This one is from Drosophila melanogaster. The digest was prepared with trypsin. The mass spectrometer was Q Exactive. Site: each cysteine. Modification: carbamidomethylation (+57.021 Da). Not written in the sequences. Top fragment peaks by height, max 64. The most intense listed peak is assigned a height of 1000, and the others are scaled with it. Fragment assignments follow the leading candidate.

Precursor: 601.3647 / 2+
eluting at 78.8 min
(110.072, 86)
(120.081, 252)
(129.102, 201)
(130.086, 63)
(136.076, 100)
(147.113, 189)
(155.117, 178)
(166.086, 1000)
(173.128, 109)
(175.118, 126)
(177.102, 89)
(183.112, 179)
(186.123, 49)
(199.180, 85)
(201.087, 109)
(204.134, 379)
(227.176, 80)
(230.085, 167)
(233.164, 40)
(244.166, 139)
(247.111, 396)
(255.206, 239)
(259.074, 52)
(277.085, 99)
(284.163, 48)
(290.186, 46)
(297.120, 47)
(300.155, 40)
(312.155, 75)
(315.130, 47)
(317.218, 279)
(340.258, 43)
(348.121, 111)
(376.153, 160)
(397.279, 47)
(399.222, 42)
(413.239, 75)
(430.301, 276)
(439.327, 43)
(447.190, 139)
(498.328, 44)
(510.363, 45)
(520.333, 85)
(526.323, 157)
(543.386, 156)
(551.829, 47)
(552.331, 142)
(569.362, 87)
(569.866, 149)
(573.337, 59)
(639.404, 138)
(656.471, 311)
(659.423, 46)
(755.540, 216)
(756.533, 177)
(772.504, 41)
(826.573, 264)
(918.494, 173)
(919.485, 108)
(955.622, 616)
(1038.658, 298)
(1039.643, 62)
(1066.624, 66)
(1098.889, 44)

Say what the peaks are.
147.113 y1 +K
204.134 y2 +G
317.218 y3 +L
430.301 y4 +L
543.386 y5 +I
656.471 y6 +L
755.540 y7 +V
826.573 y8 +A
955.622 y9 +E
551.829 y10^2+ +M[+15.9949]
247.111 b2 +VM[+15.9949]
376.153 b3 +E
447.190 b4 +A
129.102 y1-18
130.086 y1-17
186.123 y2-18
1038.658 y10-64
183.112 b2-64
312.155 b3-64
569.362 precursor-64^2+
300.155 internal EAV
340.258 internal LIL
348.121 internal M[+15.9949]EA
397.279 internal AVLI
413.239 internal EAVL
439.327 internal VLIL

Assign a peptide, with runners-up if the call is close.
VM[+15.9949]EAVLILLGK (prob. 99%)

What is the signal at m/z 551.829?
What appears at m/z 551.829 is y10^2+, namely the last 10 residues (MEAVLILLGK), charge 2+.